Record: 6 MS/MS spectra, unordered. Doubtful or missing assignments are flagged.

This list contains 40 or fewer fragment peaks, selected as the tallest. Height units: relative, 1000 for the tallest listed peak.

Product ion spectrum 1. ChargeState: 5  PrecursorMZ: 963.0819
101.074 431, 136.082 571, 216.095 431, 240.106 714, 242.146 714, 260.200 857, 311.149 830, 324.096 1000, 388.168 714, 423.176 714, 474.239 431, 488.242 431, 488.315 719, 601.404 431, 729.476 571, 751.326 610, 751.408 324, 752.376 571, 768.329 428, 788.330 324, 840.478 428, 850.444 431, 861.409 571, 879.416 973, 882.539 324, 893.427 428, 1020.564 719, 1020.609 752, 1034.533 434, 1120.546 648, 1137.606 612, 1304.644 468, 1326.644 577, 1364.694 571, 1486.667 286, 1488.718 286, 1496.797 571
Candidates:
1. YC(+57.02)VQLSQIQAQISALEEQLQQIRAETEC(+57.02)QNTEYQQLLDIK at M+1 (strong, 85%)
Formula: C205H333N57O72S2 | Protein's organism: Homo sapiens | Neutral mass: 4810.373 Da (M+1 peak) | Order taken from the database: Y1-C2, Q4-Q7, I8-Q9, A10-L19, Q20-Q29, N30-E32, Y33-Q35, L37-D38, I39-K40
Interpreted peaks: 324.096: b2+ | 879.416: b7+ | 260.200: y2+ | 488.315: y4+ | 1020.564: y8+ | 388.168: internal C(+57.02)VQ | 423.176: b3+ | 1120.546: b9+ | 861.409: b7-H2O+ | 1364.694: y11+ | 1304.644: y21++ | 601.404: y5+ | 840.478: y7-NH3+

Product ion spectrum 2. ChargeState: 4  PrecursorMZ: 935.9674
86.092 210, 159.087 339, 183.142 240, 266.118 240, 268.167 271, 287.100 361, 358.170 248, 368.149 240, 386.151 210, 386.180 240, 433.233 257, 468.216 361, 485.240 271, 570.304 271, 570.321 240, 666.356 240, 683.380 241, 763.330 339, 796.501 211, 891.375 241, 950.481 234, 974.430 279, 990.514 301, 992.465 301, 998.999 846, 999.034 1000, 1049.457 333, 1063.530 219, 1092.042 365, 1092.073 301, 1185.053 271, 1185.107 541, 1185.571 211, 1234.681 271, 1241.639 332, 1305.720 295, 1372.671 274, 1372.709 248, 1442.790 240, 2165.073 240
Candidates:
1. N(+0.98)GNVVDYQTGPIIWGEPGTNGQHAFYQLIHQGTK (moderate, 80%)
2. NGN(+0.98)VVDYQTGPIIWGEPGTNGQHAFYQLIHQGTK (very weak, 10%)
Positional isomers that this scan does not fully resolve.
Protein's organism: Escherichia coli | Neutral mass: 3739.840 Da
Interpreted peaks for the leading candidate: 998.999: y18++ | 1092.042: y20++ | 287.100: b3+ | 468.216: b5-NH3+ | 763.330: b7+ | 1049.457: b10+ | 1241.639: y22++ | 990.514: y18-NH3++ | 1305.720: y11+ | 974.430: b9-H2O+ | 1372.671: b13+ | 268.167: internal GPI | 485.240: b5+ | 570.304: y5+ | 1185.053: y21++ | 1234.681: y10+ | 433.233: y4+ | 683.380: y6+ | 891.375: b8+ | 666.356: y6-NH3+ | 1442.790: y12+ | 2165.073: y20-H2O+ | 950.481: y17++ | 1063.530: y19++

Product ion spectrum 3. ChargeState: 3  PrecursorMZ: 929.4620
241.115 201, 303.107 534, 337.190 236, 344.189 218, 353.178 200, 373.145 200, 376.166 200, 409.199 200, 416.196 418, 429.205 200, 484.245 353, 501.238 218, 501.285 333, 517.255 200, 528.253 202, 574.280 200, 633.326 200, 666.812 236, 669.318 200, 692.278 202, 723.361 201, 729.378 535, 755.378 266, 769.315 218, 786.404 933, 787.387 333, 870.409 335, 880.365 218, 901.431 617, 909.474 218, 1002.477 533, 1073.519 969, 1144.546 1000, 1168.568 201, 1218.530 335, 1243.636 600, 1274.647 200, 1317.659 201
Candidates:
1. (+57.02)-NMITGAAQMDGAILVVAATDGPMPQTR (very weak, 35%)
Neutral mass: 2785.364 Da
Interpreted peaks: 1144.546: y11+ | 1073.519: y10+ | 786.404: y7+ | 901.431: y8+ | 1243.636: y12+ | 729.378: y6+ | 303.107: b2+ | 1002.477: y9+ | 416.196: b3+ | 484.245: y4-NH3+ | 1218.530: b12+ | 501.285: y4+ | 528.253: y10-H2O++ | 517.255: b4+ | 574.280: b5+

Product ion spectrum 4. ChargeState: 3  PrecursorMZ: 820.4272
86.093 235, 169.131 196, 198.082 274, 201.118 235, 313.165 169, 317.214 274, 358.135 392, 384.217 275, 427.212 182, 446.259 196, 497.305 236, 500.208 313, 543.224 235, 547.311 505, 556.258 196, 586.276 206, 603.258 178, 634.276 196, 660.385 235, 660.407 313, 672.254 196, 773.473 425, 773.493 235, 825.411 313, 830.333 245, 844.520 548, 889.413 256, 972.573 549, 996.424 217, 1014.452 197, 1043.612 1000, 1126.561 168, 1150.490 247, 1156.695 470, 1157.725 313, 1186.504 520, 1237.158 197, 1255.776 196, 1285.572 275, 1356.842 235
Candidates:
1. (+57.02)-ANDAAGDGTTTATVLAQAIITEGLK (moderate, 70%)
Neutral mass: 2458.260 Da
Interpreted peaks: 1043.612: y10+ | 972.573: y9+ | 844.520: y8+ | 1186.504: b13-H2O+ | 547.311: y5+ | 1156.695: y11+ | 773.473: y7+ | 358.135: b3+ | 500.208: b5+ | 1285.572: b14-H2O+ | 317.214: y3+ | 830.333: b9+ | 660.385: y6+ | 446.259: y4+ | 672.254: b7+ | 1255.776: y12+

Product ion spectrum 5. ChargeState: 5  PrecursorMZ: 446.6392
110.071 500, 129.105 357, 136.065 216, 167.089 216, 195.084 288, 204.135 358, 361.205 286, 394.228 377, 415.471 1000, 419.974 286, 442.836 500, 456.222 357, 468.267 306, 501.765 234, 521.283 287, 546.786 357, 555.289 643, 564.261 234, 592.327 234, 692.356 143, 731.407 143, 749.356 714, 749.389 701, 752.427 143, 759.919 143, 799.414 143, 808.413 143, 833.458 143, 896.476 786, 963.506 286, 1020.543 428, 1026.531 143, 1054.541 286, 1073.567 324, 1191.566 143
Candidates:
1. FERTKPHVNVGTIGHVDHGK at M+1 (weak, 50%)
2. FERTKPHVN(+0.98)VGTIGHVDHGK (weak, 40%)
The extra dalton could be deamidation or an isotope peak.
Protein's organism: Escherichia coli | Neutral mass: 2228.160 Da (M+1 peak)
Interpreted peaks for the leading candidate: 896.476: b7+ | 555.289: y5+ | 110.071: immonium H | 442.836: p-H2O^5 | 204.135: y2+ | 456.222: y4+ | 546.786: b9-NH3++ | 963.506: y9+ | 501.765: y10-H2O++ | 692.356: y6+ | 731.407: b13-H2O++ | 759.919: b14-H2O++

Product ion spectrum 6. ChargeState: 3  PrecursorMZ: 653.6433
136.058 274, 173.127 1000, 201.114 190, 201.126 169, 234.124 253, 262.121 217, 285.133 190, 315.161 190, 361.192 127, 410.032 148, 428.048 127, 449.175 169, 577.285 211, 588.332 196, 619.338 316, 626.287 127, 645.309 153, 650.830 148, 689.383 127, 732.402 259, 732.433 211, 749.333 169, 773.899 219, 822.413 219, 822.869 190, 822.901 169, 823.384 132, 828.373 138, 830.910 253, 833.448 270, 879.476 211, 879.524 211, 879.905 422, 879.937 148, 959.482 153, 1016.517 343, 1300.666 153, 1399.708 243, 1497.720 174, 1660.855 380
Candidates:
1. SLNFVFHGGS(+79.97)GSTAQEIK (strong, 85%)
2. SLNFVFHGGSGS(+79.97)TAQEIK (very weak, 15%)
Positional isomers that this scan does not fully resolve.
Formula: C83H128N23O30P | Precursor error: +7.4 ppm | Protein's organism: Escherichia coli | Neutral mass: 1957.908 Da | Order taken from the database: S1-L2, V5-G9, G11-S12, A14-K18
Interpreted peaks for the leading candidate: 173.127: a2+ | 879.905: y16++ | 1016.517: y11-H3PO4+ | 833.448: y8+ | 234.124: internal NF-CO | 830.910: y16-H3PO4++ | 1399.708: y14-H3PO4+ | 773.899: y15-H3PO4++ | 262.121: internal NF | 577.285: y12-H3PO4++ | 588.332: y5+ | 285.133: internal FH | 315.161: b3+ | 822.869: y15++ | 201.126: b2+ | 749.333: y14++ | 959.482: b9+ | 650.830: y13-H3PO4++ | 689.383: y6+

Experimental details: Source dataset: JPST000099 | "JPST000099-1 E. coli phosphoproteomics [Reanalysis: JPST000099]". Origin (species): Escherichia coli. Proteins were digested with trypsin. The instrument in this experiment was TripleTOF 5600.